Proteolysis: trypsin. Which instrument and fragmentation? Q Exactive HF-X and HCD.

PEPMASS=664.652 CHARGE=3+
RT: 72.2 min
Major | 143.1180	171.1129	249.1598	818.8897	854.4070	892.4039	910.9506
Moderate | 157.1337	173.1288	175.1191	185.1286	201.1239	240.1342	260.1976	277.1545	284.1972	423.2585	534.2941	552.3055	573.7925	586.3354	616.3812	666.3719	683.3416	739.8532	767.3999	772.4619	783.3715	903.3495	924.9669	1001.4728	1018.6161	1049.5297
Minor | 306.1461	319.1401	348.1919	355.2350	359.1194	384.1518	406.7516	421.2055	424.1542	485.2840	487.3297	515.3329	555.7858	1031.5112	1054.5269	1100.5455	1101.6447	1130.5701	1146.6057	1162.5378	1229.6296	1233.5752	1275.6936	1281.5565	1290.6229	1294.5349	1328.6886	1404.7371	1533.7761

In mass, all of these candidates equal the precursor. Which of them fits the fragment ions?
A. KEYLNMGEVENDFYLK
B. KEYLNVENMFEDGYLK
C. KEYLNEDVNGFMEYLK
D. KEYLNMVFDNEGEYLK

C
For the b and y ions, the match counts are 4 for A, 4 for B, 10 for C and 5 for D.

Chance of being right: 0.99
Peak annotations:
b2-18	240.1342
y2	260.1976
b3	421.2055
y3	423.2585
b4	534.2941
y4	552.3055
y5	683.3416
b7	892.4039
y8	1001.4728
y9	1100.5455
b10	1162.5378